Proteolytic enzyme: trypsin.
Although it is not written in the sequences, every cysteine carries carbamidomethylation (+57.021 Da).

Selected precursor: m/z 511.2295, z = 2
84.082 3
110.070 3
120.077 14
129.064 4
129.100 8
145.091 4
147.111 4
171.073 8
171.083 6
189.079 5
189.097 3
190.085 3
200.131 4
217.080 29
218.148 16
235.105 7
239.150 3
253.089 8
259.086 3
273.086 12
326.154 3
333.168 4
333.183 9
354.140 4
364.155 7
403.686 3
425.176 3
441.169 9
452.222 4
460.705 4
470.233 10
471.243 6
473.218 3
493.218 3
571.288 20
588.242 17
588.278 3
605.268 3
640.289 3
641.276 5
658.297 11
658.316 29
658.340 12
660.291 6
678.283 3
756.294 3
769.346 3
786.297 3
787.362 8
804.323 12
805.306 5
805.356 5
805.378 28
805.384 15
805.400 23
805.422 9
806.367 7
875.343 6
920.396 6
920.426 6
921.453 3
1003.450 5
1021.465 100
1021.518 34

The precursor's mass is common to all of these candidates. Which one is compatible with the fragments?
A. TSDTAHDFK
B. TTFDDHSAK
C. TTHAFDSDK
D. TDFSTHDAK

Option: D; peptide: TDFSTHDAK. Ion matches (b and y): 4 for A, 6 for B, 4 for C and 13 for D.

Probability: 0.99
Explained peaks:
ion	m/z
b2+	217.080
y6+	658.316
y5+	571.288
y2+	218.148
y7+	805.384
immonium F	120.077
b7+	804.323
y4+	470.233
internal-STHD	441.169
y3+	333.183
y1-H2O+	129.100
y7-H2O+	787.362
b3+	364.155
b8+	875.343
y8+	920.396
y6-NH3+	641.276
y4-H2O+	452.222
y1+	147.111
y8++	460.705
internal-THD	354.140
b7-H2O+	786.297
internal-THDA	425.176
y6-H2O+	640.289
immonium H	110.070